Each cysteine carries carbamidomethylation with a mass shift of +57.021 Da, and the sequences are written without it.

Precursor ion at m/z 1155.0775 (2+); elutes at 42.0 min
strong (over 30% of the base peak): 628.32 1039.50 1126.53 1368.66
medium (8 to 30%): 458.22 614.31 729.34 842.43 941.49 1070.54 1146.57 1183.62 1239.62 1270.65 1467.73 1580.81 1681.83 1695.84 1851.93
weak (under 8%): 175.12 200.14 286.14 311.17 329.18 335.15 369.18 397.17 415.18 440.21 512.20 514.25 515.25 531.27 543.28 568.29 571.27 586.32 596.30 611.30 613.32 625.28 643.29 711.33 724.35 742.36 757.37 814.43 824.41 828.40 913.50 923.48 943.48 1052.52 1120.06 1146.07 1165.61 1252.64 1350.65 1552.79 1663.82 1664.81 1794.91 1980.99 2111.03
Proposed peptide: AKEEGVDLVEISPNAEPPVCR
Certainty: very high
Molecular formula: C98H161N27O35S | Calculated mass: 2308.1369 Da | Mass error: +1.5 ppm | Bonds covered: 17 of 20 | Protein: Translation initiation factor IF-3 (infC, A0A6L9JIN9) | Protein positions: 46-66 | Organism: Photorhabdus laumondii | Precursor neutral mass: 2308.140 Da
Assigned peaks: y1 = 175.12 | b2 = 200.14 | internal EGV = 286.14 | b3-18 = 311.17 | b3 = 329.18 | y2 = 335.15 | internal EEGV = 415.18 | b4-18 = 440.21 | b4 = 458.22 | b5 = 515.25 | y4 = 531.27 | a6 = 586.32 | b6-18 = 596.30 | y5-17 = 611.30 | b6 = 614.31 | y5 = 628.32 | b7-18 = 711.33 | b7 = 729.34 | y6 = 757.37 | a8 = 814.43 | b8-18 = 824.41 | y7 = 828.40 | b8 = 842.43 | a9 = 913.50 | b9-18 = 923.48 | b9 = 941.49 | y9 = 1039.50 | b10-18 = 1052.52 | b10 = 1070.54 | y10 = 1126.53 | parent-18^2+ = 1146.07 | parent-17^2+ = 1146.57 | b11-18 = 1165.61 | b11 = 1183.62 | y11 = 1239.62 | b12-18 = 1252.64 | b12 = 1270.65 | y12 = 1368.66 | y13 = 1467.73 | b15 = 1552.79 | y14 = 1580.81 | b16-18 = 1663.82 | b16-17 = 1664.81 | b16 = 1681.83 | y15 = 1695.84 | y16 = 1794.91 | y17 = 1851.93

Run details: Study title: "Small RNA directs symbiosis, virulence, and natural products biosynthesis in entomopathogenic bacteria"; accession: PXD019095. The sample derives from Photorhabdus laumondii. The study examines how the Hfq-dependent small RNA ArcZ controls specialized metabolite production in entomopathogenic bacteria by base-pairing with the mRNA of the repressor HexA. Label-free proteomics of bacterial cell pellets was used alongside transcriptomics to describe the regulon. Digestion was done with trypsin. The measurements were made on Q Exactive.